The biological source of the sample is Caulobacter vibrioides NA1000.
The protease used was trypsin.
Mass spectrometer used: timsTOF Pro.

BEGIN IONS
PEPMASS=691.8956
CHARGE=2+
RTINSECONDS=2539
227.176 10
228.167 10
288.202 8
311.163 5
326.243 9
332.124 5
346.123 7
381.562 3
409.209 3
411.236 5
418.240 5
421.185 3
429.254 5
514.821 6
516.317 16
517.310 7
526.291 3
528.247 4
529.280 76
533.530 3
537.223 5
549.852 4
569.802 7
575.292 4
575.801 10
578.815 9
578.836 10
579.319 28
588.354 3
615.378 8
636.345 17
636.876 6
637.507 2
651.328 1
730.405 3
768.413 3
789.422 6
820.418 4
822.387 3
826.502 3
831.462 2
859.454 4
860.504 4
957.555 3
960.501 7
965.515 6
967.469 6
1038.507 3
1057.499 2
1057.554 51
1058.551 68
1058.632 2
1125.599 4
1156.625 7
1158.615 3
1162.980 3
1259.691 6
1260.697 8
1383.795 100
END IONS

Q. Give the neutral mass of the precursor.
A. 1381.777 Da, found by subtracting 1.00728 from the m/z and multiplying the difference by 2.

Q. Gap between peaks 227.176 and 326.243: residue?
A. Gap: 99.067 | Match: valine (V) | Residue mass: 99.068

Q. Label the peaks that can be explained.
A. b2 at 227.176, y2 at 288.202, b3 at 326.243, TED internal at 346.123, y4 at 516.317, y9 2+ at 529.280, y10-H2O 2+ at 569.802, y10 2+ at 578.815, y5 at 615.378, y6 at 730.405, b7 at 768.413, y7 at 859.454, y8 at 960.501, y9 at 1057.554, y10 at 1156.625

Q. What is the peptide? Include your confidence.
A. ILVPTEDVVEIR (confidence 99%)